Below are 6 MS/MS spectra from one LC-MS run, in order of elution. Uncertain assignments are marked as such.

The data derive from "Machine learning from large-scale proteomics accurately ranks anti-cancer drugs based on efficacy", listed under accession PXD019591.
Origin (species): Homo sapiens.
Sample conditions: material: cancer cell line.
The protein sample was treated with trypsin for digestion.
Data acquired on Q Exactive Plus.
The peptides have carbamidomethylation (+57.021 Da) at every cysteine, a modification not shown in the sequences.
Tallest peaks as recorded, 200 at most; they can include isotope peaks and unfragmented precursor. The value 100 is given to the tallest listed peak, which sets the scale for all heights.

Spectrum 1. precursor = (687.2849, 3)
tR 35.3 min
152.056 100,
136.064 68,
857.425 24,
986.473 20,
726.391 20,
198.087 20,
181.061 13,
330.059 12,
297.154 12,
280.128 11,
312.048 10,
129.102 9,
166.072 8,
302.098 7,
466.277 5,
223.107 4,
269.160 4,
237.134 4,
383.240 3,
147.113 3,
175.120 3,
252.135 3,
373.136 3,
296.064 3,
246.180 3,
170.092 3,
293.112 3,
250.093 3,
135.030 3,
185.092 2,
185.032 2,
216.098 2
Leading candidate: not identified

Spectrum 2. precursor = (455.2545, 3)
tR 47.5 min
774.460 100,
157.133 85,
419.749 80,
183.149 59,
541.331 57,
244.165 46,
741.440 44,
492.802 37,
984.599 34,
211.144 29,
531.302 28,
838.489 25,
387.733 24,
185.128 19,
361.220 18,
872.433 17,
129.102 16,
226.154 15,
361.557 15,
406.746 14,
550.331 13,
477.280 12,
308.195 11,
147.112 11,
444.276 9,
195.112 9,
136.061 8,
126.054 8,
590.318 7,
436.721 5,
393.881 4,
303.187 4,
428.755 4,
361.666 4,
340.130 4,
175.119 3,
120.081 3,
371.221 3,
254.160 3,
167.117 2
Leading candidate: ALPPLPRPPT[Phospho]PK - 0.98
Calculated monoisotopic mass: 1362.7425 Da | Intensity explained: 69% | Protein: NAD-dependent protein deacylase sirtuin-6 (SIRT6, Q8N6T7) | Residues whose order the peaks leave open: A1-L2, P3-L5, P6-T10
Fragment assignments: y_1-H2O (129.102), y_1 (147.112), a_2 (157.133), b_2-H2O (167.117), int(LP-CO) (183.149), b_2 (185.128), int(PP) (195.112), int(LP) (211.144), y_2-H2O (226.154), y_2 (244.165), int(PR) (254.160), int(LPP) (308.195), b_4-H2O (361.220), y_7-H3PO4 2+ (387.733), y_10 3+ (393.881), y_7 2+ (436.721), y_8-H3PO4 2+ (444.276), y_9-H3PO4 2+ (492.802), y_10-H3PO4 2+ (541.331), y_10 2+ (590.318), y_7-H3PO4 (774.460), y_7 (872.433), y_9-H3PO4 (984.599)

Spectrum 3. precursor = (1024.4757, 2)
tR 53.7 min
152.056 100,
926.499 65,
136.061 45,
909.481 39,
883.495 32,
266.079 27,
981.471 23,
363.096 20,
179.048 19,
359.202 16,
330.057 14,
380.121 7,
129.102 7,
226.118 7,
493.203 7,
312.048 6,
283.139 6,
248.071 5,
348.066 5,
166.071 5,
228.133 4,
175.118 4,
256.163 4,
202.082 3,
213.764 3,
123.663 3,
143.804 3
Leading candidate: not identified

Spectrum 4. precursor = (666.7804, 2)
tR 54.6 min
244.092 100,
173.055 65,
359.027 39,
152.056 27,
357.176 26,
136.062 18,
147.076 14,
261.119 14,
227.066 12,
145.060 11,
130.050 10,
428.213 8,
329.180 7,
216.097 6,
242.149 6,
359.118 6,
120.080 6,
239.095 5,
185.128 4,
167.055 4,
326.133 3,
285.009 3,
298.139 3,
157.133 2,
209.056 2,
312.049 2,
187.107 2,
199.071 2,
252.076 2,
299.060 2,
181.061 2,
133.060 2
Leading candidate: unassigned

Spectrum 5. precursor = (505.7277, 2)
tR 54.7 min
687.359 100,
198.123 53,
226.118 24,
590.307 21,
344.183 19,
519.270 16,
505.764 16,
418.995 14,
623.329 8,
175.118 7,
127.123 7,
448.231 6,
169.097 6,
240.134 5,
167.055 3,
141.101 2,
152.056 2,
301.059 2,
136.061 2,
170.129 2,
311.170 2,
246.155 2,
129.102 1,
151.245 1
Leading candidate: not identified

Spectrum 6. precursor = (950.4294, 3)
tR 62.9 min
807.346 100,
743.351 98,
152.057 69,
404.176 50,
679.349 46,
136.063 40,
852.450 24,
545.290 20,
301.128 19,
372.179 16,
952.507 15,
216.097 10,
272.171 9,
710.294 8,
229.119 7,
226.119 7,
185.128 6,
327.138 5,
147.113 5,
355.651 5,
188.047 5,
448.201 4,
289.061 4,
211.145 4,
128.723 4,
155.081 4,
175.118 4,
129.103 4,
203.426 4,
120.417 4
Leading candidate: YHFSNLVS[Phospho]PTNLSQFNLPGPSM[Oxidation]M[Oxidation]R - 0.60; or YHFSNLVSPTNLS[Phospho]QFNLPGPSM[Oxidation]M[Oxidation]R - 0.15; or YHFS[Phospho]NLVSPTNLSQFNLPGPSM[Oxidation]M[Oxidation]R - 0.10
Protein: Neuron navigator 3 (NAV3, Q8IVL0)
Fragment assignments (first sequence): y_1 (175.118), b_2 (301.128), y_5 2+ (327.138), y_6 2+ (355.651), y_7-CH4SO 2+ (372.179), y_7 2+ (404.176), b_3 (448.201), y_6 (710.294), y_7-CH4SO (743.351), y_7 (807.346)